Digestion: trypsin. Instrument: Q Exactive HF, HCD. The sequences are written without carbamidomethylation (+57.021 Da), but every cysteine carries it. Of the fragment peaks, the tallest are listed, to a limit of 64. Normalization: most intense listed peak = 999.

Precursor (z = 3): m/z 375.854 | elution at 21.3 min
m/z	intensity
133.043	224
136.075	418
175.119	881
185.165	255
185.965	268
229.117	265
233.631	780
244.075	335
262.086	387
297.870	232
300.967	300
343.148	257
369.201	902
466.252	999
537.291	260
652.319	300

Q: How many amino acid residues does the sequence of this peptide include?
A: The peptide has 10 residues.

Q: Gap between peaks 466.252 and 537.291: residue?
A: Delta = 71.039; match: alanine (A) (residue mass 71.037).

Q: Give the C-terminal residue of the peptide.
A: That is arginine (R).

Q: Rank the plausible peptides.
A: CTVIDAPGHR [near certain, 99%]

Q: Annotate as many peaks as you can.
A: {"175.119": "y1", "369.201": "y3", "466.252": "y4", "233.631": "y4^2", "537.291": "y5", "652.319": "y6", "262.086": "b2", "244.075": "b2-H2O", "343.148": "b3-H2O", "133.043": "a1", "229.117": "int(ID)"}

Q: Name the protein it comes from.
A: Elongation factor 1-alpha 1 (A1, P0DH99), residues 87 to 96; number of other genes with the same peptide: 2.

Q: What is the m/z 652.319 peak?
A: The signal at m/z 652.319 corresponds to y6, namely the last 6 residues (DAPGHR), charge 1+.